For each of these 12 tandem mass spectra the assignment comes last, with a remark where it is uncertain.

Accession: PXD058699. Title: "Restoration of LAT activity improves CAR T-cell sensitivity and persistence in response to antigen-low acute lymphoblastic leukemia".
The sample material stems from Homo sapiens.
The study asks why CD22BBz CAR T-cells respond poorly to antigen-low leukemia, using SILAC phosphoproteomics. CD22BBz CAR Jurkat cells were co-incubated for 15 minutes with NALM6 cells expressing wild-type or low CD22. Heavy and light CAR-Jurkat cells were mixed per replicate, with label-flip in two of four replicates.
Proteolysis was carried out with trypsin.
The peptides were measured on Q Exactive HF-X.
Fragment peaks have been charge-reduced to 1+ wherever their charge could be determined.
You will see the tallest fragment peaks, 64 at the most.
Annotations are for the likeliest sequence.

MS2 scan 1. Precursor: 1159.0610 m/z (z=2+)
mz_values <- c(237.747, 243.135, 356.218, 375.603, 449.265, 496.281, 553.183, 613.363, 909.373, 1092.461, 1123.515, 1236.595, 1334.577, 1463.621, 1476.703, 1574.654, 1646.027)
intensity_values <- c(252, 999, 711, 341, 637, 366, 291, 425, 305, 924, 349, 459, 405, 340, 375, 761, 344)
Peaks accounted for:
ion	m/z
b2	243.135
b3	356.218
y4	449.265
b6	613.363
y10	1092.461
y11-H3PO4	1123.515
y12-H3PO4	1236.595
y12	1334.577
y13	1463.621
y14-NH3	1574.654
Sequence: ELLVSALQELESSTSNS(ph)PSNK(+4) (confidence 70%); else ELLVSALQELESSTS(ph)NSPSNK(+4) (confidence 10%)

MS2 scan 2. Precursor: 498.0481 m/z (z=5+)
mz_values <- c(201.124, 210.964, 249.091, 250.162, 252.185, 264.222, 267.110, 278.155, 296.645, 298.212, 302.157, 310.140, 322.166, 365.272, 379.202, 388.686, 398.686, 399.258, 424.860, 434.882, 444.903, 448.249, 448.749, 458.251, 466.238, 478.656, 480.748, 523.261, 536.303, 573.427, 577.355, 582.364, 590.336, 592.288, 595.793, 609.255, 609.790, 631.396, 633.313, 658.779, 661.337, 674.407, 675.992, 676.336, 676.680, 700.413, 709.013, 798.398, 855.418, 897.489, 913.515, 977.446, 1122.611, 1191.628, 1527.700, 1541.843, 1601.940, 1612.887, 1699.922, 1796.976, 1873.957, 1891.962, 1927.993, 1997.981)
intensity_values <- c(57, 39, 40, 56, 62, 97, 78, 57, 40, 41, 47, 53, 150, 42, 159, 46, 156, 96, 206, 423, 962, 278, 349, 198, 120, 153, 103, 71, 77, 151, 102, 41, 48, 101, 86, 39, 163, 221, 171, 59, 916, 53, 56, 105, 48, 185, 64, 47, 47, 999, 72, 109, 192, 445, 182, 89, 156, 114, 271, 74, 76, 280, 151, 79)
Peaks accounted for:
ion	m/z
b2	250.162
y2	264.222
b6-H3PO4++	296.645
b3	379.202
b8-H3PO4++	388.686
b4	466.238
b5	523.261
y9++	536.303
y5	573.427
b6-H3PO4	592.288
y14	1541.843
y16-H3PO4	1601.940
y15	1612.887
y16	1699.922
y17	1796.976
Sequence: R(+6)SESGS(ph)PSAGGHSK(+4)PPHS(ph)PLVLK(+4) (confidence 85%); else R(+6)SESGS(ph)PSAGGHS(ph)K(+4)PPHSPLVLK(+4) (confidence 10%)
Calculated mass: 2485.2063 Da
Mass error: -0.9 ppm
Bond coverage: 11 of 22
Protein match: Myc proto-oncogene protein (MYC, P01106)
Protein positions: 291-313

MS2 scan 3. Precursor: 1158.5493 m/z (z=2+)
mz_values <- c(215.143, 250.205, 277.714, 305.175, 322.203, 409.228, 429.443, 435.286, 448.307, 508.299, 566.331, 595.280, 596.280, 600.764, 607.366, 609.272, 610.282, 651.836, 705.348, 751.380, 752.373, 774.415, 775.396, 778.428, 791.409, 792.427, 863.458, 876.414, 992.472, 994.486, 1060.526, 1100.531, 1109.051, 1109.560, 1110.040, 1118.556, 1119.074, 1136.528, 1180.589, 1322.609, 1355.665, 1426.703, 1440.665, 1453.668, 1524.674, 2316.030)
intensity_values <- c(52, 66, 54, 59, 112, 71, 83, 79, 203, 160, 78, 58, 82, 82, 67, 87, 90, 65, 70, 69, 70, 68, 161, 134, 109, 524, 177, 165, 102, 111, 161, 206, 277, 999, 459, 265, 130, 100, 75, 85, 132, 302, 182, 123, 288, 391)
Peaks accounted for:
ion	m/z
y3-NH3	305.175
y3	322.203
b3-H3PO4	409.228
y4	435.286
b4-H3PO4	508.299
y5	566.331
b5-H3PO4	607.366
b5	705.348
y7-H2O	774.415
y7-NH3	775.396
b7-H3PO4	778.428
y7	792.427
y8	863.458
b7	876.414
prec-H3PO4++	1109.560
b9	1136.528
y10	1180.589
b10	1322.609
b11-H3PO4	1355.665
b12-H3PO4	1426.703
b11	1453.668
b12	1524.674
Sequence: R(+6)YT(ph)VVGNPYWMAPEMLNGK(+4) (confidence 99%)
Calculated mass: 2315.0877 Da
Mass error: -1.6 ppm
Bond coverage: 9 of 18
Protein match: LIM domain kinase 2 (LIMK2, P53671)
Protein positions: 503-521

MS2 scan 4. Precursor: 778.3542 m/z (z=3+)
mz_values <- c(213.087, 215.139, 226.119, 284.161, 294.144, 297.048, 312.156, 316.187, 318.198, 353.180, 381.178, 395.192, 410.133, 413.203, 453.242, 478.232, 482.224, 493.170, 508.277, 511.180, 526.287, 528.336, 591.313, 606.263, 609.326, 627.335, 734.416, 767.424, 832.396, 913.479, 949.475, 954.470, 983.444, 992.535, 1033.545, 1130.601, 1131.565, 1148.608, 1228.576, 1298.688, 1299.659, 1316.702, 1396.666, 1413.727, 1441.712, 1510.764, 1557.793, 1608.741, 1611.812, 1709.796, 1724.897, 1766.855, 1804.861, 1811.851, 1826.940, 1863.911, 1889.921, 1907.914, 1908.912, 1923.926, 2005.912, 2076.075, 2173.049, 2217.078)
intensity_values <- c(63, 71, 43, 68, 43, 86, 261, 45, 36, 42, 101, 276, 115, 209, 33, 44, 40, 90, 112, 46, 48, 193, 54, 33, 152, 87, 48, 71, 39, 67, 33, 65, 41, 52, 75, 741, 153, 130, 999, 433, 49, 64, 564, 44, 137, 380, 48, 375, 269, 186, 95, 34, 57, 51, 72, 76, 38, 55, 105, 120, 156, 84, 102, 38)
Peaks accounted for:
ion	m/z
internal PD	213.087
internal LT	215.139
b2	297.048
b3-H3PO4	312.156
internal TLT	316.187
y2	318.198
internal PDPA	381.178
b3	410.133
b4-H3PO4	413.203
internal PDPAP	478.232
b4-H2O	493.170
b4	511.180
b5-H3PO4	526.287
y4	528.336
b6-H3PO4	627.335
y6-H3PO4	734.416
y6	832.396
y17-H3PO4++	913.479
y9-H3PO4	1033.545
y10-H3PO4	1130.601
y10	1228.576
y12-H3PO4	1298.688
y12	1396.666
y13-H3PO4	1413.727
y14-H3PO4	1510.764
y14	1608.741
y15-H3PO4	1611.812
y15	1709.796
y16-H3PO4	1724.897
y16-H2O	1804.861
y17	1923.926
Sequence: S(ph)ELTLTPDPAPPMAHS(ph)PLHR(+6) (confidence 99%)
Calculated mass: 2332.0420 Da
Mass error: -0.5 ppm
Bond coverage: 10 of 19
Protein match: Sphingosine kinase 2 (SPHK2, Q9NRA0)
Protein positions: 399-418

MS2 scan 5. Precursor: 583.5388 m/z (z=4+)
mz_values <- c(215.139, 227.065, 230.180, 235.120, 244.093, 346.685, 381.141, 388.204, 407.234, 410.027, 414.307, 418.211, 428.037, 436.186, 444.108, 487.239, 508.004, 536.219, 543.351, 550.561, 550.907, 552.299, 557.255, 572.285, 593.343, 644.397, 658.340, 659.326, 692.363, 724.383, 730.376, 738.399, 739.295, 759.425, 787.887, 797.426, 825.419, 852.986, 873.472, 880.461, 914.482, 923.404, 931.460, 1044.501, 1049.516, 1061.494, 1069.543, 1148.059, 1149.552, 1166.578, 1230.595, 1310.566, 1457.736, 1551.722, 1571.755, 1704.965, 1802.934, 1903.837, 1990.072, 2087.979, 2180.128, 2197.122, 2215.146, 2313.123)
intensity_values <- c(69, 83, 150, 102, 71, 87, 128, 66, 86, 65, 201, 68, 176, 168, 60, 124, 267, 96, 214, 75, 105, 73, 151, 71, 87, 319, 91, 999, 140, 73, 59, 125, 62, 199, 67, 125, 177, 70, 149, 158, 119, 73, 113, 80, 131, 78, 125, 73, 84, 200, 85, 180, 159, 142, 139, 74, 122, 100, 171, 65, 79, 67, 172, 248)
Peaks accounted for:
ion	m/z
b2-NH3	227.065
b2	244.093
b4-NH3	381.141
y3	414.307
y4	543.351
y5	644.397
y13-H3PO4++	738.399
y6	759.425
y15-H3PO4++	852.986
y7	873.472
y15-H3PO4	1704.965
y15	1802.934
y18-H3PO4	1990.072
Sequence: QDGPMPK(+4)PHS(ph)VSLNDTETR(+6)K(+4) (confidence 55%); else QDGPMPK(+4)PHSVS(ph)LNDTETR(+6)K(+4) (confidence 35%)
Protein match: Vesicle-associated membrane protein-associated protein A (VAPA, Q9P0L0)
Protein positions: 155-174

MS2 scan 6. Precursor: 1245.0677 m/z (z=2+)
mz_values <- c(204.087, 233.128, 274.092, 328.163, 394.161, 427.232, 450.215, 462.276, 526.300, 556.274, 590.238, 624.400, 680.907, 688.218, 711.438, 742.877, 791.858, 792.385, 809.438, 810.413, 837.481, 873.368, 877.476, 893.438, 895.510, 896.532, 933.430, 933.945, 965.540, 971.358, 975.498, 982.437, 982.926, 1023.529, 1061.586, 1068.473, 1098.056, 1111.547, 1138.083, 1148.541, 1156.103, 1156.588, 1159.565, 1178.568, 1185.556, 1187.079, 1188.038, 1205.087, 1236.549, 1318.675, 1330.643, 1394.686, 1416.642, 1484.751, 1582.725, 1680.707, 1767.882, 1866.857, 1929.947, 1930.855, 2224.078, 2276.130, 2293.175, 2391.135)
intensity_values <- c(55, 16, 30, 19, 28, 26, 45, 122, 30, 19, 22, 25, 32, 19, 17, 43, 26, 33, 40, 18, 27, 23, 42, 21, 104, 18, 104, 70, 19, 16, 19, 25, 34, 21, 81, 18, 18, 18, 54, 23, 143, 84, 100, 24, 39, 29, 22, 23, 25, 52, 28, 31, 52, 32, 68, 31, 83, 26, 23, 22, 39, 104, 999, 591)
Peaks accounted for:
ion	m/z
internal VNGG	328.163
b5	427.232
y4	462.276
b6	526.300
y5	624.400
y6	711.438
y14-H3PO4++	791.858
b8	809.438
y8	895.510
y16-H3PO4++	933.430
b10-H3PO4	975.498
y16++	982.437
y10-H3PO4	1061.586
y10	1159.565
prec-NH3++	1236.549
y12-H3PO4	1318.675
y12	1416.642
y14-H3PO4	1582.725
y14	1680.707
Sequence: VVNGGVPWPS(ph)PC(cam)PS(ph)PSSR(+6)PPSR(+6) (confidence 85%)
Calculated mass: 2488.1163 Da
Mass error: +1.8 ppm
Bond coverage: 9 of 21
Protein match: Ataxin-2 (ATXN2, Q99700)
Protein positions: 545-566

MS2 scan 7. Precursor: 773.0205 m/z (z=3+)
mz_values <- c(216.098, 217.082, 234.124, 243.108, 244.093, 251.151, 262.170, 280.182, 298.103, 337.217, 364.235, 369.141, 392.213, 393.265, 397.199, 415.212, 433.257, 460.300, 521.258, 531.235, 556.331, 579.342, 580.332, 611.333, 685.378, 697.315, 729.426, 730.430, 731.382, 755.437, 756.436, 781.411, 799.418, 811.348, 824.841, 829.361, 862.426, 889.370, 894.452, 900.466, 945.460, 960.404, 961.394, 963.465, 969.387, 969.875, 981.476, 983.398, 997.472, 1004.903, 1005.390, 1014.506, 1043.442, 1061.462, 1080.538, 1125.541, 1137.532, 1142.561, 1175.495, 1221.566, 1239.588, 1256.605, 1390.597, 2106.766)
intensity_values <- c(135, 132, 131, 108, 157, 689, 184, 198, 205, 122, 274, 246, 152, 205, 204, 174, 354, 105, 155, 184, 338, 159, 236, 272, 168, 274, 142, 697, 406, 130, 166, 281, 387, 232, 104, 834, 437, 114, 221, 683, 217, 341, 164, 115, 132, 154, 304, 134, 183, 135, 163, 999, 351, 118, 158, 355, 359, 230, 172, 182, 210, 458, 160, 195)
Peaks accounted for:
ion	m/z
internal TN	216.098
internal NQ	243.108
internal NE	244.093
b2	251.151
y2-H2O	262.170
y2	280.182
b3	364.235
y3	393.265
b4-H3PO4	433.257
b4	531.235
y4	556.331
y5	685.378
b6-H2O	697.315
b7-H3PO4	731.382
y6-H2O	781.411
y6	799.418
b7-H2O	811.348
b7	829.361
b8-H3PO4	862.426
y7	900.466
b8	960.404
b9-H3PO4	963.465
y8-NH3	997.472
y8	1014.506
b9-H2O	1043.442
b9	1061.462
y9-NH3	1125.541
y9	1142.561
b10	1175.495
y10-NH3	1239.588
y10	1256.605
Sequence: LHIS(ph)PSNMTNQNTNEYLEK(+4) (confidence 99%)
Calculated mass: 2316.0395 Da
Mass error: +0.1 ppm
Bond coverage: 14 of 18
Protein match: Histone deacetylase 1 (HDAC1, Q13547)
Protein positions: 343-361

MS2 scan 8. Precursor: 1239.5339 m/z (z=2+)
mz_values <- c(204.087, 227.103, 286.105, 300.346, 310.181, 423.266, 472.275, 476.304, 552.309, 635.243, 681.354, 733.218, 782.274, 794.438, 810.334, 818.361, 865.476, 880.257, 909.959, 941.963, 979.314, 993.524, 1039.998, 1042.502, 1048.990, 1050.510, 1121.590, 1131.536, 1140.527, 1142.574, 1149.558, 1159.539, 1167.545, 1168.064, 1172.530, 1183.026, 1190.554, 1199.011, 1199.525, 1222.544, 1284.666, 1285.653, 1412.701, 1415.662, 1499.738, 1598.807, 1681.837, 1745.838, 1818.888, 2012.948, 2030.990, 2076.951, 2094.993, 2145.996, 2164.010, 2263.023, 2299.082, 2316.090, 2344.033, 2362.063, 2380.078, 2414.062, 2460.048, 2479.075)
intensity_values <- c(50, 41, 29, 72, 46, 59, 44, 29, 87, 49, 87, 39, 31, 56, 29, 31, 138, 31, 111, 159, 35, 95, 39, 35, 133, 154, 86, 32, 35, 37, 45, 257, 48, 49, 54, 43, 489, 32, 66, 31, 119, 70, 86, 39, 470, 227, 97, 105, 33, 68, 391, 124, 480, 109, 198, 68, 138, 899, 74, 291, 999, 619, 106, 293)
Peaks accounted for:
ion	m/z
b3-H3PO4	286.105
y2	310.181
y3	423.266
y4	552.309
b6-H3PO4	635.243
y5	681.354
b6	733.218
b7-H3PO4	782.274
y6	794.438
y7	865.476
b7	880.257
y15-CH4SO++	909.959
y15++	941.963
b8	979.314
y8	993.524
y9	1121.590
prec-H3PO4++	1190.554
y10	1284.666
y11	1412.701
y12	1499.738
y13	1598.807
y14	1745.838
y17-CH4SO	2030.990
y17-H2O	2076.951
y17	2094.993
y18-H2O	2164.010
Sequence: S(ph)ESPDHM(ox)VSQYQQALEEIER(+6) (confidence 85%); else SES(ph)PDHM(ox)VSQYQQALEEIER(+6) (confidence 10%)
Calculated mass: 2477.0513 Da
Mass error: +0.8 ppm
Bond coverage: 15 of 19
Protein match: MORC family CW-type zinc finger protein 3 (MORC3, Q14149)
Protein positions: 763-782

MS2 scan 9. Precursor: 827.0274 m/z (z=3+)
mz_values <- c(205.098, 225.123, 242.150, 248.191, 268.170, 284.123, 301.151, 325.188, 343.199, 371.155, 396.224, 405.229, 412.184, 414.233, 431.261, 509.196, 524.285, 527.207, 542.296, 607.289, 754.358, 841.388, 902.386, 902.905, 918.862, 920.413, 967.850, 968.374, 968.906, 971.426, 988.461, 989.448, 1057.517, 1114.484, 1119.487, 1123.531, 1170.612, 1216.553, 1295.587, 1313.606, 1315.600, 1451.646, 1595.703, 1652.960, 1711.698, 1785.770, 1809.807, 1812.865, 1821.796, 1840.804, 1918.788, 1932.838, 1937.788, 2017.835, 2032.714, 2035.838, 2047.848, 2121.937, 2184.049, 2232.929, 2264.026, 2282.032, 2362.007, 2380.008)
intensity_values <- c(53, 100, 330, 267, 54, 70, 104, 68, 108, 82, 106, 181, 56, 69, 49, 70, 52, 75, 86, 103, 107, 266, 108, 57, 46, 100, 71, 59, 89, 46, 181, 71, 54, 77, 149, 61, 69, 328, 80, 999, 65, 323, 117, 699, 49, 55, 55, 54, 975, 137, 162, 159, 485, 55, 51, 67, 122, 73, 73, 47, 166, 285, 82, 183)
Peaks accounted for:
ion	m/z
b2-NH3	225.123
b2	242.150
y2	268.170
internal PEG	284.123
internal QTA	301.151
b3-H2O	325.188
b3	343.199
internal PEGS	371.155
b4-H2O	396.224
y3	405.229
internal QPEG	412.184
b4	414.233
b5-H2O	524.285
b5	542.296
y5	607.289
y6	754.358
y7	841.388
y17-H3PO4++	920.413
y8-NH3	971.426
y8	988.461
y9	1119.487
y10	1216.553
y11-H2O	1295.587
y11	1313.606
y15	1711.698
y17	1937.788
y18-H2O	2047.848
Sequence: LQTAQPEGSSS(ph)PPMFSFSDHSR(+6) (confidence 70%); else LQTAQPEGS(ph)SSPPMFSFSDHSR(+6) (confidence 15%); else LQTAQPEGSS(ph)SPPMFSFSDHSR(+6) (confidence 10%)
Protein match: Structure-specific endonuclease subunit SLX4 (SLX4, Q8IY92)
Protein positions: 373-394

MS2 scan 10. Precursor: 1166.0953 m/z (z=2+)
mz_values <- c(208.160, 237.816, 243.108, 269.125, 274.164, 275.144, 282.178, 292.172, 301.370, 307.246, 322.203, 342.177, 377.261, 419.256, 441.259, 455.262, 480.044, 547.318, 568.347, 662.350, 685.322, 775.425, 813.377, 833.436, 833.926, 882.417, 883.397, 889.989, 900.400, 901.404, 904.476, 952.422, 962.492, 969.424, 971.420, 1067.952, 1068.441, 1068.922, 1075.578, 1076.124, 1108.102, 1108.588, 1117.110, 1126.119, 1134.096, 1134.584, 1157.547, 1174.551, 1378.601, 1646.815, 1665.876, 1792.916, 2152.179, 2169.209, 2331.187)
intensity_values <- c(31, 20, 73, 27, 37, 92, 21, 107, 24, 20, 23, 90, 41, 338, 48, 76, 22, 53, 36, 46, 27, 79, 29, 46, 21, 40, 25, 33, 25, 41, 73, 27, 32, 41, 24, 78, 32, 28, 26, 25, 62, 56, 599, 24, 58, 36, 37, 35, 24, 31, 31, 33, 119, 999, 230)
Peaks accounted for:
ion	m/z
b2	243.108
b3	342.177
y3-CH4SO	377.261
y3	441.259
b4	455.262
b5	568.347
y5	685.322
y14-H3PO4++	833.436
y14++	882.417
y15-H3PO4++	889.989
y7	962.492
prec-H3PO4++	1117.110
prec-CH4SO++	1134.096
y9-NH3	1157.547
y9	1174.551
y14-H3PO4	1665.876
prec	2331.187
Sequence: NQVIIPLVLS(ph)PDR(+6)DEDLM(ox)R(+6) (confidence 90%)
Calculated mass: 2330.1744 Da
Mass error: +0.7 ppm
Bond coverage: 8 of 18
Protein match: Mediator of RNA polymerase II transcription subunit 8 (MED8, Q96G25)
Protein positions: 73-91

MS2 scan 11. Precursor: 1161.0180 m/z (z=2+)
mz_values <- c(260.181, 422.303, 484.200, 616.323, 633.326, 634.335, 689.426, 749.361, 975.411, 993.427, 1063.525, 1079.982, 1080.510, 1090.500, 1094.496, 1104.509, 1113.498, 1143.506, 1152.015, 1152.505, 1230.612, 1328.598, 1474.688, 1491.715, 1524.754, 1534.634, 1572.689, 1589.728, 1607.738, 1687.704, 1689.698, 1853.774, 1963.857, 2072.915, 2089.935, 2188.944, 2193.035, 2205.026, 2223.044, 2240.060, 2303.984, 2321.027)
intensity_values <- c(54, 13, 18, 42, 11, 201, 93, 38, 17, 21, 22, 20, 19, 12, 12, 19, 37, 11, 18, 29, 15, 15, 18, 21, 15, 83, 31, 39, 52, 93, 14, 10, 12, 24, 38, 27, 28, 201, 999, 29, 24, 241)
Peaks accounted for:
ion	m/z
b2	260.181
b3	422.303
y5-H2O	616.323
y5	634.335
b6-H3PO4	689.426
y6	749.361
y8-H2O	975.411
y8	993.427
prec-H2O++	1152.015
prec-NH3++	1152.505
b11	1328.598
b13-H3PO4	1474.688
y13	1534.634
b13	1572.689
b14-H3PO4	1589.728
b14	1687.704
b18-H3PO4	2072.915
prec	2321.027
Sequence: R(+6)PR(+6)PST(ph)PAEEDEDDPEQEK(+4) (confidence 70%); else R(+6)PR(+6)PS(ph)TPAEEDEDDPEQEK(+4) (confidence 20%)
Protein match: Histone-lysine N-methyltransferase SETD1A (SETD1A, O15047)
Protein positions: 911-929

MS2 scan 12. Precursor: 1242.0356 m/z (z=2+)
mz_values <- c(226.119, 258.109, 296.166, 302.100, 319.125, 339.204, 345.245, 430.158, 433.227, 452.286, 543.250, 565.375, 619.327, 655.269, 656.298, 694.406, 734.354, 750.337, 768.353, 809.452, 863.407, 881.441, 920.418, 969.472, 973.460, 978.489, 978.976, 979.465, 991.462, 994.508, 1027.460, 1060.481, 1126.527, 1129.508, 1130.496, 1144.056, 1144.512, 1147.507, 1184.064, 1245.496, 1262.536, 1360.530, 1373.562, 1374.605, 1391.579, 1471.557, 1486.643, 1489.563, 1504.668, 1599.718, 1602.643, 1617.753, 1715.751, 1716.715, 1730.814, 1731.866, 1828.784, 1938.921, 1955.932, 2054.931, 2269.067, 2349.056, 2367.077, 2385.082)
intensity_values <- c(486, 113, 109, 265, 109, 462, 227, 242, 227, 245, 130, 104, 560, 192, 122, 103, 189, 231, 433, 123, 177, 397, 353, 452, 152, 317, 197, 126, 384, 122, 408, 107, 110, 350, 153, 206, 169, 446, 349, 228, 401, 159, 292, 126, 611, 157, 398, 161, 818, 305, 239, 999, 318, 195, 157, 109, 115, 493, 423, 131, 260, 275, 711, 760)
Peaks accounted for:
ion	m/z
internal QP	226.119
internal EQ	258.109
y2	296.166
b3	302.100
internal PQI	339.204
b4	430.158
y3	433.227
internal PQIL	452.286
internal PQILL	565.375
y5	619.327
b6	655.269
y6	734.354
b7-H2O	750.337
b7	768.353
y7	863.407
b8	881.441
y8	920.418
y9-H2O	973.460
y18-H3PO4++	978.489
y9	991.462
b9	994.508
y18++	1027.460
y10-H3PO4	1060.481
y11-H3PO4	1147.507
y11	1245.496
y12-H3PO4	1262.536
y12	1360.530
y13-H3PO4	1391.579
y13-H2O	1471.557
y13	1489.563
y14-H3PO4	1504.668
y14	1602.643
y15-H3PO4	1617.753
y15	1715.751
y16-H3PO4	1730.814
y16	1828.784
y18-H3PO4	1955.932
Sequence: DGEQPQILLEDSS(ph)AGEDSVHDR(+6) (confidence 95%)
Calculated mass: 2482.0593 Da
Mass error: -1.0 ppm
Bond coverage: 15 of 21
Protein match: Ubiquitin carboxyl-terminal hydrolase 47 (USP47, Q96K76)
Protein positions: 131-152